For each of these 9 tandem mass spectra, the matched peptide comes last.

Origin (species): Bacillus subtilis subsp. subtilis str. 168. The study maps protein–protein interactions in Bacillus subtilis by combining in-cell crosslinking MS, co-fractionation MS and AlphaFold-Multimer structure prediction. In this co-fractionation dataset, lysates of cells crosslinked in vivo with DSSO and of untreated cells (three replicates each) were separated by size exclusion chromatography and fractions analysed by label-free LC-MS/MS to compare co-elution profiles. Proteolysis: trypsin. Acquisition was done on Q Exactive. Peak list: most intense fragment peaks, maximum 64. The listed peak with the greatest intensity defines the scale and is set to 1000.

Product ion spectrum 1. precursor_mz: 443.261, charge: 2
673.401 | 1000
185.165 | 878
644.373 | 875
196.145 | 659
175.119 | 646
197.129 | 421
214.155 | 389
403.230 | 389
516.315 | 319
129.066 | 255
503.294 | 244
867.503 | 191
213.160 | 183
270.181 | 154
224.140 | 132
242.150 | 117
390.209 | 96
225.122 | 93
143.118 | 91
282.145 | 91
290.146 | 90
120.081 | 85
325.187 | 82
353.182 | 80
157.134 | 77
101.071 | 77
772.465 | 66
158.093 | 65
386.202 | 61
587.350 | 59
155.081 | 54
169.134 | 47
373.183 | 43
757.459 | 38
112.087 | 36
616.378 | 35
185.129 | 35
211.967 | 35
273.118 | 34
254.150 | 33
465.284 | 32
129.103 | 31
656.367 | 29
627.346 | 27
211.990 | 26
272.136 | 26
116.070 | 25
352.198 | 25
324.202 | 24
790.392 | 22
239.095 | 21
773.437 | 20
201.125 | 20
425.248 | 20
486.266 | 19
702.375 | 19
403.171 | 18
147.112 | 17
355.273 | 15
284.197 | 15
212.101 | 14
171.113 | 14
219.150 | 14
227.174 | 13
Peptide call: QIGAILDR - near certain
Marked peaks:
mz,ion
175.119,y1
290.146,y2
403.230,y3
516.315,y4
587.350,y5
644.373,y6
757.459,y7
242.150,b2
158.093,y1-17
272.136,y2-18
273.118,y2-17
386.202,y3-17
627.346,y6-17
224.140,b2-18
225.122,b2-17
282.145,b3-17
352.198,b4-18
353.182,b4-17
465.284,b5-18
101.071,a1
214.155,a2
129.066,int GA
143.118,int IG-28
157.134,int AI-28
171.113,int IG
185.129,int AI
227.174,int IL
112.087,imm. R-17

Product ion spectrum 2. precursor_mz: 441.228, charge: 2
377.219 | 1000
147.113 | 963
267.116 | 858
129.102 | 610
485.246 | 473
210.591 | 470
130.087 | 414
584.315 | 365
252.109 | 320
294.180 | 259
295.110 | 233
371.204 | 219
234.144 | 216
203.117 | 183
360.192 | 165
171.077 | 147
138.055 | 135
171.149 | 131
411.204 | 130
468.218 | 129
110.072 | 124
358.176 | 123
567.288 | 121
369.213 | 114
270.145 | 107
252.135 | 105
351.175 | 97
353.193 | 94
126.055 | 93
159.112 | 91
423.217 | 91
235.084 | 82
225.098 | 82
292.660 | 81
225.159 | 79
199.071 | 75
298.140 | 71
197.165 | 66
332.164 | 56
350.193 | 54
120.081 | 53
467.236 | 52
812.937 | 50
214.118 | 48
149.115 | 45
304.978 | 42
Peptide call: (-17.03)-QSVVNHSK - near certain
Marked peaks:
mz,ion
147.113,y1
234.144,y2
371.204,y3
485.246,y4
584.315,y5
292.660,y5^2+
199.071,b2
298.140,b3
129.102,y1-18
130.087,y1-17
353.193,y3-18
467.236,y4-18
468.218,y4-17
567.288,y5-17
171.077,a2
270.145,a3
351.175,int VNH
110.072,imm. H

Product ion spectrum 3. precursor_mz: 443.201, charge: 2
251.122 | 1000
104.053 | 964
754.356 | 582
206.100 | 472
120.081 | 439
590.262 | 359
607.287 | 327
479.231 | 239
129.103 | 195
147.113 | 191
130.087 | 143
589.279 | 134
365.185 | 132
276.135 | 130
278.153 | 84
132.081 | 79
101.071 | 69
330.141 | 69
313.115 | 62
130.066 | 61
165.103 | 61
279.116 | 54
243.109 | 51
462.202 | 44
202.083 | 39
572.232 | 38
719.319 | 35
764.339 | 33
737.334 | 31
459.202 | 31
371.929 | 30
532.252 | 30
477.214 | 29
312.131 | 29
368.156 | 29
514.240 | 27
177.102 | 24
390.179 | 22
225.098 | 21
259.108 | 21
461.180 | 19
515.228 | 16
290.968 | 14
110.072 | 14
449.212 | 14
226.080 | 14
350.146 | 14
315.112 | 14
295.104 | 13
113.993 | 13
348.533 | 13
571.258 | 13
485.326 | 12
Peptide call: MFQNSMK - near certain
Marked peaks:
mz,ion
147.113,y1
278.153,y2
365.185,y3
479.231,y4
607.287,y5
754.356,y6
279.116,b2
129.103,y1-18
130.087,y1-17
462.202,y4-17
589.279,y5-18
590.262,y5-17
737.334,y6-17
251.122,a2
202.083,int NS
243.109,int QN
276.135,int FQ
312.131,int QNS-18
330.141,int QNS
390.179,int FQN
461.180,int QNSM
101.071,imm. Q
104.053,imm. M
120.081,imm. F

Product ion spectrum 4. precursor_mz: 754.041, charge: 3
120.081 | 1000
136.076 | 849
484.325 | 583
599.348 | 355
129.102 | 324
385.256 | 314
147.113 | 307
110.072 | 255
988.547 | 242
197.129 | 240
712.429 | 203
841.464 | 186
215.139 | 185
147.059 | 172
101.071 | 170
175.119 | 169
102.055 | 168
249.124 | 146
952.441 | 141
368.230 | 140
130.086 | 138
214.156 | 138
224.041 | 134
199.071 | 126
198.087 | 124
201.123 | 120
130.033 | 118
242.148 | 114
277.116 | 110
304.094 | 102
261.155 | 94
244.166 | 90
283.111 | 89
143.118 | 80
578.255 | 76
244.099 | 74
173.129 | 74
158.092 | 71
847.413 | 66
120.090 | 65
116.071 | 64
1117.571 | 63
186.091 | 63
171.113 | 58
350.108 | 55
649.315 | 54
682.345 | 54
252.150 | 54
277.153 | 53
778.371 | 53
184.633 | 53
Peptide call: QLSEHVFQC[+71.0371]EFELDVPLR - very likely
Marked peaks:
mz,ion
175.119,y1
385.256,y3
484.325,y4
599.348,y5
712.429,y6
841.464,y7
988.547,y8
1117.571,y9
242.148,b2
158.092,y1-17
368.230,y3-17
578.255,b5-17
952.441,b8-17
101.071,a1
214.156,a2
173.129,int LS-28
197.129,int VP
201.123,int LS
249.124,int EF-28
277.116,int EF
304.094,int C[+71.0371]E
102.055,imm. E
110.072,imm. H
120.081,imm. F

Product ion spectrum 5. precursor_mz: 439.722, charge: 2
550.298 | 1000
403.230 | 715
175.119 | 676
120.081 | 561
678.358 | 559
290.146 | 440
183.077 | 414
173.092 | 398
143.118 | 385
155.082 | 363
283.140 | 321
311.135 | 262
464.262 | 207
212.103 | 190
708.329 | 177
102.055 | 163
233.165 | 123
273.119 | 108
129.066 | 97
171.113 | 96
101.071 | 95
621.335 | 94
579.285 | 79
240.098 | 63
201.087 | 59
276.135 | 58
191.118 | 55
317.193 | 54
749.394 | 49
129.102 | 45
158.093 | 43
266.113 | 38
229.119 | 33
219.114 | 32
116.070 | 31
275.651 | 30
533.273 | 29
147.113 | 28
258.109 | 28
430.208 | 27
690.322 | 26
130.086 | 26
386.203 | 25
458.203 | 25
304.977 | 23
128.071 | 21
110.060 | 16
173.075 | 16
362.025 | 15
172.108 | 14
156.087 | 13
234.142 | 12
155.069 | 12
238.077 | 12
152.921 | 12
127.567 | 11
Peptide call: EAGAFIDR - near certain
Marked peaks:
mz,ion
175.119,y1
290.146,y2
403.230,y3
550.298,y4
275.651,y4^2+
621.335,y5
678.358,y6
749.394,y7
201.087,b2
258.109,b3
158.093,y1-17
273.119,y2-17
386.203,y3-17
533.273,y4-17
183.077,b2-18
240.098,b3-18
311.135,b4-18
458.203,b5-18
102.055,a1
173.092,a2
101.071,int AG-28
129.066,int AG
191.118,int AF-28
219.114,int AF
229.119,int ID
276.135,int GAF
120.081,imm. F

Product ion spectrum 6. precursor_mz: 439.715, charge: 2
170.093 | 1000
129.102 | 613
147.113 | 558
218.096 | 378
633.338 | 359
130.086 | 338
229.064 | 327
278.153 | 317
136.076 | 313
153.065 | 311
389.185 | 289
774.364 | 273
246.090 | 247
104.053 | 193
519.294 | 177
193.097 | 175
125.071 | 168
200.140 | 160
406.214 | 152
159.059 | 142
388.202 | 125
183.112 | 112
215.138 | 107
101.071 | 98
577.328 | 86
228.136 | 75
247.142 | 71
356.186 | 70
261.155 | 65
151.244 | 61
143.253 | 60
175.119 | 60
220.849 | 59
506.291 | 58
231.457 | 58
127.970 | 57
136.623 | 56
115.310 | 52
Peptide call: NMNIQMK - near certain
Marked peaks:
mz,ion
147.113,y1
278.153,y2
406.214,y3
519.294,y4
633.338,y5
246.090,b2
129.102,y1-18
130.086,y1-17
388.202,y3-18
389.185,y3-17
229.064,b2-17
218.096,a2
200.140,int NI-28
228.136,int NI
101.071,imm. Q
104.053,imm. M

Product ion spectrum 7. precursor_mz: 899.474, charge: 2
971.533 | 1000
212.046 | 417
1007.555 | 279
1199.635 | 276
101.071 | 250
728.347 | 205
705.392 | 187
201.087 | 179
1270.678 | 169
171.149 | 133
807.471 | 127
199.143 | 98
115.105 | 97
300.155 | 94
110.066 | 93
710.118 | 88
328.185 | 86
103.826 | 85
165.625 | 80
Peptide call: VVEAEAEVPLAMAEALR - very likely
Marked peaks:
mz,ion
971.533,y9
1199.635,y11
1270.678,y12
199.143,b2
328.185,b3
728.347,b7
171.149,a2
201.087,int EA
300.155,int VEA

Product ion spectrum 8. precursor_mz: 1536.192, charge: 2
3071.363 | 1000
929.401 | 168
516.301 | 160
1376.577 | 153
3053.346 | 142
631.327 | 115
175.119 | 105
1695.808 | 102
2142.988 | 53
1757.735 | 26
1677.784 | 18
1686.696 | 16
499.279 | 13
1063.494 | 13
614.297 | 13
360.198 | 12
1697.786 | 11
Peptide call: HGEFTELDQGFDFYAPQTLEDDQGRR - very likely
Marked peaks:
mz,ion
175.119,y1
516.301,y4
631.327,y5
1695.808,y14
2142.988,y18
929.401,b8
1376.577,b12
1686.696,b14
1757.735,b15
499.279,y4-17
614.297,y5-17
1677.784,y14-18
3071.363,p

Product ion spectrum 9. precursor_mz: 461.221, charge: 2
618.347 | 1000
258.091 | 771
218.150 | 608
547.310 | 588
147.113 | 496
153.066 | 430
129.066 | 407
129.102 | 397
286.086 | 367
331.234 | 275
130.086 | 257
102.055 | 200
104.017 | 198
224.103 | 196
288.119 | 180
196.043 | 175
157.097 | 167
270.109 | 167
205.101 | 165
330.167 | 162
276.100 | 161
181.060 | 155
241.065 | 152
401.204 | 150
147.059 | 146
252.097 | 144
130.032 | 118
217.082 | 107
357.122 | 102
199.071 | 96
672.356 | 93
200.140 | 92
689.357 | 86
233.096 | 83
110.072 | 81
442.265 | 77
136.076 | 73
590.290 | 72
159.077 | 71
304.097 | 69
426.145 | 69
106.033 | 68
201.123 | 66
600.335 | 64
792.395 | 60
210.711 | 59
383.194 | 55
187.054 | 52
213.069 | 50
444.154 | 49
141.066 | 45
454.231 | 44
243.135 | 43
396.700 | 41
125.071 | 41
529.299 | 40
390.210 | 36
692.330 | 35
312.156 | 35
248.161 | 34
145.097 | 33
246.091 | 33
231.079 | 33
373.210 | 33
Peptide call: EC[+71.0371]ASELAK - very likely
Marked peaks:
mz,ion
147.113,y1
218.150,y2
331.234,y3
547.310,y5
618.347,y6
792.395,y7
396.700,y7^2+
304.097,b2
129.102,y1-18
130.086,y1-17
200.140,y2-18
201.123,y2-17
442.265,y4-18
529.299,y5-18
600.335,y6-18
286.086,b2-18
357.122,b3-18
444.154,b4-18
102.055,a1
276.100,a2
141.066,int AS-18
159.077,int AS
199.071,int SE-18
217.082,int SE
243.135,int EL
246.091,int C[+71.0371]A
270.109,int ASE-18
288.119,int ASE
312.156,int SEL-18
330.167,int SEL
401.204,int ASEL